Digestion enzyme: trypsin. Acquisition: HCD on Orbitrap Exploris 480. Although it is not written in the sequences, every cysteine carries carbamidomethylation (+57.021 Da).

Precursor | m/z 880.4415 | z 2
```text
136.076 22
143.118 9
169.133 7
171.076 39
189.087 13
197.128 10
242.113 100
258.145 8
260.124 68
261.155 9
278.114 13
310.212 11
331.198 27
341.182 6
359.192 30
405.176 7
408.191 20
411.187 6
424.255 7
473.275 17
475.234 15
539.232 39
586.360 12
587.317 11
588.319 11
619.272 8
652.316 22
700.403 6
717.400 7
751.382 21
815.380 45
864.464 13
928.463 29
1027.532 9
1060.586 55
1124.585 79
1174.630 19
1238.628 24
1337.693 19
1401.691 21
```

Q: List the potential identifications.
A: TSAVYNPVIYIMM[Oxidation]NK, firm, 98%

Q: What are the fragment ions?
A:
136.08 → Y immonium
169.13 → internal-PV-CO
171.08 → b2-H2O
189.09 → b2
197.13 → internal-PV
242.11 → b3-H2O
258.15 → internal-SAV
260.12 → b3
261.16 → y2
278.11 → internal-YN
310.21 → internal-PVI
331.20 → a4
341.18 → b4-H2O
359.19 → b4
408.19 → y3
424.26 → internal-NPVI
473.28 → internal-PVIY
475.23 → y4-CH4SO
539.23 → y4
586.36 → internal-PVIYI
588.32 → y5-CH4SO
619.27 → b6-NH3
652.32 → y5
717.40 → internal-PVIYIM
751.38 → y6-CH4SO
815.38 → y6
864.46 → y7-CH4SO
928.46 → y7
1027.53 → y8
1060.59 → y9-CH4SO
1124.59 → y9
1174.63 → y10-CH4SO
1238.63 → y10
1337.69 → y11-CH4SO
1401.69 → y11

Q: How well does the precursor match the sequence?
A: Referenced to the computed m/z of 880.4415, the error is 0.0 ppm.

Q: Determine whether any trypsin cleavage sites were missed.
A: No.

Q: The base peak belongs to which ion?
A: The ion at m/z 242.113 is b3-H2O, corresponding to the first 3 residues (TSA), charge 1+ after loss of water.